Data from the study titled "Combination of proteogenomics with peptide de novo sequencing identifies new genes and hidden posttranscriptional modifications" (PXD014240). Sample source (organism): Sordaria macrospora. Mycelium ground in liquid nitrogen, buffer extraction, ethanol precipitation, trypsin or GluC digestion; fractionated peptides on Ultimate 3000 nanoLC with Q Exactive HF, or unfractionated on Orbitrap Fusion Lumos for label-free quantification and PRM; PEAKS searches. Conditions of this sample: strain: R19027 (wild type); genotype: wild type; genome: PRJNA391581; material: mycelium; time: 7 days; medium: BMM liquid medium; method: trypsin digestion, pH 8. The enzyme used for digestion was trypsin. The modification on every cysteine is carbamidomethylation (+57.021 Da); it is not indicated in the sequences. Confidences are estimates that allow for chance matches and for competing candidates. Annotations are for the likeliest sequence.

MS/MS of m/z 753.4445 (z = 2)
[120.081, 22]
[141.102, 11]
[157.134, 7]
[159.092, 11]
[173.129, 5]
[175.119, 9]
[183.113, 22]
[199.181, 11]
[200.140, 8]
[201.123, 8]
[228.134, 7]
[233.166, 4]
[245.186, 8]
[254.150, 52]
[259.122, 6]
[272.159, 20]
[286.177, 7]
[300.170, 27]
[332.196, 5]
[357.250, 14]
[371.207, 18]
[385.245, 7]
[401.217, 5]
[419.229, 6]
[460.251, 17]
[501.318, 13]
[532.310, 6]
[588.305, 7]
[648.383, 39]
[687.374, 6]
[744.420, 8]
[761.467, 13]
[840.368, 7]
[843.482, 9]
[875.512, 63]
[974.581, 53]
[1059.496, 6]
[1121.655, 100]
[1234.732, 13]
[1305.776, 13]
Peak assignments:
175.119 → y1+ +R
501.318 → y5+
648.383 → y6+ +F
761.467 → y7+ +I
875.512 → y8+ +N
974.581 → y9+ +V
1121.655 → y10+ +F
1234.732 → y11+ +I
1305.776 → y12+ +A
201.123 → b2+ +VT
272.159 → b3+ +A
385.245 → b4+ +I
532.310 → b5+ +F
183.113 → b2-H2O+
254.150 → b3-H2O+
173.129 → a2+
357.250 → a4+
200.140 → int(NI-CO)
228.134 → int(NI)
286.177 → int(TAI)
332.196 → int(AIF)
120.081 → imm(F)
Peptide call: VTAIFVNIFGGIVR 0.99
Modifications: none | Chemical formula: C72H116N18O17 | Precursor mass error: -1.4 ppm | Cleavages seen: 9 of 13 | Protein: Succinate--CoA ligase [ADP-forming] subunit beta, mitochondrial (SMACR_00014, A0A8S8ZFW9) | Stretches of unproven order: V1-T2, G10-V13